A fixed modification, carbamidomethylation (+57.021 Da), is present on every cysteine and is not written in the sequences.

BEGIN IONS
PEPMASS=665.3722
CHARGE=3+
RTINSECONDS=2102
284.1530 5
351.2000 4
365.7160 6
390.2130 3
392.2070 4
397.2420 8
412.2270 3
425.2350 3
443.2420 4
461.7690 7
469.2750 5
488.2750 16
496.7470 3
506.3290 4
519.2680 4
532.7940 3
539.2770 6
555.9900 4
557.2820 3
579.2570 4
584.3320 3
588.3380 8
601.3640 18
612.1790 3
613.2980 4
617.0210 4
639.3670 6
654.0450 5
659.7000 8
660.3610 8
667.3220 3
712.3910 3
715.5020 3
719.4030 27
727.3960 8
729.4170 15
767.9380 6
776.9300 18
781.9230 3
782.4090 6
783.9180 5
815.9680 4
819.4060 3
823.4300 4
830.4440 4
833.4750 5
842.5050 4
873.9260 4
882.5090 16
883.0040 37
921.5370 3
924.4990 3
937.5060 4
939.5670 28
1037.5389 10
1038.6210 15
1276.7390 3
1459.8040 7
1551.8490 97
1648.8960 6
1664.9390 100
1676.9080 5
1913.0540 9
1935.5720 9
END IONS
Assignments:
- y5+, 488.2750
- y6+ +L, 601.3640
- y7+ +Q, 729.4170
- y8+ +L, 842.5050
- y9+ +P, 939.5670
- y10+ +V, 1038.6210
- y11++ +H, 588.3380
- y13++ +YV, 719.4030
- y14+ +N, 1551.8490
- y15+ +I, 1664.9390
- y16++ +V, 882.5090
- b4+, 443.2420
- b5+ +N, 557.2820
- b7+ +YV, 819.4060
- b17++, 924.4990
- y6-NH3+, 584.3320
- y7-NH3+, 712.3910
- y9-NH3++, 461.7690
- b4-H2O+, 425.2350
- b5-H2O+, 539.2770
- b9-H2O+, 1037.5389
- b9-H2O++, 519.2680
- b15-NH3++, 823.4300
- precursor-NH3+++, 659.7000
Best match: ETVINYVHVPLQLVGQGK
Match confidence: 0.99
Close rivals: none found
Chemical formula: C91H148N24O26 | Calculated mass: 1993.0997 Da | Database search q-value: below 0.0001 | Protein: CAP20-like protein (PDIGIT_LOCUS8501, A0A9W4XNX9)

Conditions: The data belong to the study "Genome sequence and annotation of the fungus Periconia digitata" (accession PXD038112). The analysed material came from Periconia digitata. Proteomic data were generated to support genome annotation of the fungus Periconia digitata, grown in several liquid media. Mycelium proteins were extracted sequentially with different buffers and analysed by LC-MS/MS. The sample: strain: Y3 (CNCM I-4278); material: mycelium. For digestion, trypsin was used. Data were collected on timsTOF Pro.